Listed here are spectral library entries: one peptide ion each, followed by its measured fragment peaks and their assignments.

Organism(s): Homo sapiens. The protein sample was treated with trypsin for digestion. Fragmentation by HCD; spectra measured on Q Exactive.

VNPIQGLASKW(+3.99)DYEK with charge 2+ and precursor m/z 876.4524
101.071:12 (immonium Q)
110.071:9
120.081:8
129.102:22 (y1-H2O)
130.086:10 (y1-NH3)
136.076:9 (immonium Y)
147.113:18 (y1)
169.097:8
175.119:9
183.149:37 (internal PI-CO)
197.092:7 (b2-NH3)
201.123:10
211.144:19 (internal PI)
214.118:39 (b2)
228.134:5
258.145:6 (y2-H2O)
276.155:6 (y2)
299.170:5 (internal IQG)
311.171:21 (b3)
325.187:8 (internal NPI)
339.202:33 (internal PIQ)
396.223:7 (internal PIQG)
396.259:10 (a4)
424.255:8 (b4)
439.217:12 (y3)
490.226:5
509.307:5 (internal PIQGL)
554.246:6 (y4)
655.823:10 (y11-H2O^2)
656.314:16 (y11-NH3^2)
664.826:16 (y11^2)
721.369:9 (y12^2)
744.317:11 (y5)
760.889:5 (y13-H2O^2)
761.384:10 (y13-NH3^2)
768.471:6
769.894:100 (y13^2)
826.914:14 (y14^2)
859.425:5
872.416:9 (y6)
903.460:15
903.961:19
946.974:8
947.481:19
959.444:26 (y7)
979.447:13
1011.507:6
1012.476:5 (y8-H2O)
1030.481:36 (y8)
1054.477:5
1061.530:6
1062.029:12
1100.571:7
1103.551:6
1143.568:12 (y9)
1182.563:7
1200.588:70 (y10)
1263.804:5
1293.604:5
1310.630:7 (y11-H2O)
1311.621:38 (y11-NH3)
1328.647:34 (y11)
1441.730:8 (y12)
1538.781:20 (y13)
Probability correct: 0.90

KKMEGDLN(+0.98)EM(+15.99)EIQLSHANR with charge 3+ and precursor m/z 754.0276
102.055:7 (immonium E)
129.102:48 (b2^2)
133.043:12
175.119:15 (y1)
199.107:8
227.102:18
249.132:10 (y4^2)
257.197:13 (b2)
269.125:10
277.085:9 (internal EM(+15.99))
287.135:7
289.161:10 (y2)
292.648:9 (y5^2)
298.139:11
349.190:8 (y6^2)
360.198:22 (y3)
388.238:7 (b3)
404.214:8 (y7-H2O^2)
404.707:9 (y7-NH3^2)
469.762:7 (y8^2)
497.257:25 (y4)
517.280:7 (b4)
584.289:74 (y5)
597.262:13 (b10^2)
607.799:7 (y10^2)
629.782:9
661.782:20 (b11^2)
672.321:12 (y11^2)
689.328:12 (b6)
697.373:62 (y6)
697.835:8 (y12-CH4SO^2)
704.327:11
711.325:7 (y18^3)
718.325:10 (b12^2)
729.833:10 (y12^2)
732.693:30 (p-CH4SO^3)
748.022:6 (p-H2O^3)
748.354:11 (p-NH3^3)
756.354:6
756.688:15
768.882:6
780.367:7
782.349:7 (b13^2)
786.377:8 (y13^2)
802.411:16 (b7)
807.421:7 (y7-H2O)
808.405:16 (y7-NH3)
825.430:100 (y7)
855.735:8
872.403:6 (y15^2)
917.437:17 (b8)
936.923:8 (y16^2)
938.514:27 (y8)
970.443:14 (y17-CH4SO^2)
1002.443:14 (y17^2)
1046.480:14 (b9)
1066.490:6 (y18^2)
1067.568:13 (y9)
1134.031:7
1134.527:18
1150.597:6 (y10-CH4SO)
1170.053:8
1258.559:8 (b11-CH4SO)
1322.562:10 (b11)
Probability correct: 0.99